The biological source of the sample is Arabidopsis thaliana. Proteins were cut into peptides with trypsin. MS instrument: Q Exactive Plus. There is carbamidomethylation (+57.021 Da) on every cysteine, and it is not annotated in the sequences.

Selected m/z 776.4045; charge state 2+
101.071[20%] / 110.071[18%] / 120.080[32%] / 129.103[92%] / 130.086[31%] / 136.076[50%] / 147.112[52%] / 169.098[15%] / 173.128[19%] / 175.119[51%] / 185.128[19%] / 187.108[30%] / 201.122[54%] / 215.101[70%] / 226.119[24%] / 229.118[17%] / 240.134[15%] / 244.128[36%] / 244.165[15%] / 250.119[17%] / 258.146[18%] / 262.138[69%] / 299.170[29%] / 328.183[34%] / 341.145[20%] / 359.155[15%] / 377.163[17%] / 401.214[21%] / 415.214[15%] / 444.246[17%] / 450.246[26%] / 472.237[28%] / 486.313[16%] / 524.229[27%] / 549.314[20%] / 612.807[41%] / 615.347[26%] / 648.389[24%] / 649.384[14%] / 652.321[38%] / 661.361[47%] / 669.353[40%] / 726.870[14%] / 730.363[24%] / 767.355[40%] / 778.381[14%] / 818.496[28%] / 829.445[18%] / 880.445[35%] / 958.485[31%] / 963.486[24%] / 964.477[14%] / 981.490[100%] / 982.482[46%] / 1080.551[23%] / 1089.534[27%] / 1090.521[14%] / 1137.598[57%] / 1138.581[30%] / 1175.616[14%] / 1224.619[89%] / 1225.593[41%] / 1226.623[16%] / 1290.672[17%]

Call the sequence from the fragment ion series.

Neutral mass 1550.794 Da (precursor m/z 776.4045, 2+).

From a start of water plus a proton (19.018), the y ions read from the C-terminal end:
y1 147.112: +128.094 = K
y2 262.138: +115.026 = D
y3 377.163: +115.025 = D
y4 524.229: +147.066 = F
y5 652.321: +128.092 = K
y6 767.355: +115.034 = D
y7 880.445: +113.090 = L/I
y8 981.490: +101.045 = T
y9 1080.551: +99.061 = V
y11 1224.619: +144.068 = a gap, perhaps G + S
What is left from the last y ion to MH+: 327.18 = a gap of unknown composition

b series, N-terminal residue first, counted from a proton (1.007):
b2 215.101: +214.094 = a gap, perhaps D + V
b3 328.183: +113.082 = L/I
b4 415.214: +87.031 = S
b5 472.237: +57.023 = G
b? 1175.616: +703.379 = a gap of unknown composition
Final b -> MH+ less water: 358.18 = a gap of unknown composition

Result: <214.094>LSGVTLDKFDDK, incomplete where a mass is shown. Mass does not tell L from I, so L stands for either.

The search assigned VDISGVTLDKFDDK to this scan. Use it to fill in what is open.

- VD: calculated 214.095, observed 214.094
Its calculated mass is 1550.783 Da, and the precursor gives 1550.794.

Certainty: near certain
Assigned peaks: 120.080 = imm F, 129.103 = y1-H2O, 130.086 = y1-NH3, 147.112 = y1, 173.128 = internal IS-CO, 187.108 = a2, 201.122 = internal IS, 215.101 = b2, 229.118 = internal DI, 240.134 = internal ISG-H2O, 244.128 = y2-H2O, 258.146 = internal ISG, 262.138 = y2, 328.183 = b3, 359.155 = y3-H2O, 377.163 = y3, 415.214 = b4, 444.246 = a5, 472.237 = b5, 524.229 = y4, 612.807 = y11 2+, 652.321 = y5, 669.353 = y12 2+, 726.870 = y13 2+, 767.355 = y6, 880.445 = y7, 963.486 = y8-H2O, 964.477 = y8-NH3, 981.490 = y8, 1080.551 = y9, 1137.598 = y10, 1175.616 = b11, 1224.619 = y11, 1290.672 = b12